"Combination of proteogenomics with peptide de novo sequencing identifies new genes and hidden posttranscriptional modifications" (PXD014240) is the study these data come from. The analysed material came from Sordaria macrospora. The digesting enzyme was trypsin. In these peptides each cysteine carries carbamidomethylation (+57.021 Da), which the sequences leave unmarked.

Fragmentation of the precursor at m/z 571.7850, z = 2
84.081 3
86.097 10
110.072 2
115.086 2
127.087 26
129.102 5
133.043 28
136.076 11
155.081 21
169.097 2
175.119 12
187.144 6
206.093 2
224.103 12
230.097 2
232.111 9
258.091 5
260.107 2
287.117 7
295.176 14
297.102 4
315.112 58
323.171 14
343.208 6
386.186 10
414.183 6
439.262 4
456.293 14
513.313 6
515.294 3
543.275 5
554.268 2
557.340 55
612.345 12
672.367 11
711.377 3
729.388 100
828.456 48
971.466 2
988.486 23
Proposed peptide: GPCVGN[Deamidated]TPAIR, 99%
Formula: C47H79N15O16S
Calculated monoisotopic mass: 1141.5550 Da
Share of listed intensity explained: 82%
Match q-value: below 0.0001
Organism: Sordaria macrospora
Precursor neutral mass: 1141.555 Da
Identified fragments: 86.097 is immonium L/I | 127.087 is a2 | 133.043 is immonium C(cam) | 155.081 is b2 | 169.097 is int(PA) | 175.119 is y1 | 230.097 is int(PC-CO) | 232.111 is int(CV-CO) | 258.091 is int(PC) | 260.107 is int(CV) | 287.117 is a3 | 297.102 is b3-H2O | 315.112 is b3 | 386.186 is a4 | 414.183 is b4 | 439.262 is y4-NH3 | 456.293 is y4 | 543.275 is y10++ | 557.340 is y5 | 672.367 is y6 | 711.377 is y7-H2O | 729.388 is y7 | 828.456 is y8 | 971.466 is y9-NH3 | 988.486 is y9